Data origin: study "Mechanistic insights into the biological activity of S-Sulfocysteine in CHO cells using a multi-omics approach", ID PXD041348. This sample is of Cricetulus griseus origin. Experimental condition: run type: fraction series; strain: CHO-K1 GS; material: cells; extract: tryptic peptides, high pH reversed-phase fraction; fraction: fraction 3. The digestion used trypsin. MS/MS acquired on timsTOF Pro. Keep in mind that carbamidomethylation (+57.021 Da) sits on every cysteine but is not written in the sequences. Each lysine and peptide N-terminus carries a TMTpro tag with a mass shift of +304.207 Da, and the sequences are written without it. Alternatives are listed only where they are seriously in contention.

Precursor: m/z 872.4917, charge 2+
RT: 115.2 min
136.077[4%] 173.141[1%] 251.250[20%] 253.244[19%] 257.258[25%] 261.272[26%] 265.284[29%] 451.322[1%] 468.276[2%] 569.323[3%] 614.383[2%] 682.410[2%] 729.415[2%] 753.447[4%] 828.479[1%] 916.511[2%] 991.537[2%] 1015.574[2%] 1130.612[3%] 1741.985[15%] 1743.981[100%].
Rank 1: YTLAYVDYK
Est. probability: 90%
Other possibilities: none
Modified residues: only the fixed ones
Formula: C71[13C]14H128N12[15N]4O22
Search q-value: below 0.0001
Species: Cricetulus griseus
Observed mass: 1742.969 Da
Stretches of unproven order: none
Ion assignments:
Imm-Y	136.077
y1	451.322
b1	468.276
b2	569.323
y2	614.383
b3	682.410
y3	729.415
b4	753.447
y4	828.479
b5	916.511
y5	991.537
b6	1015.574
b7	1130.612
precursor	1743.981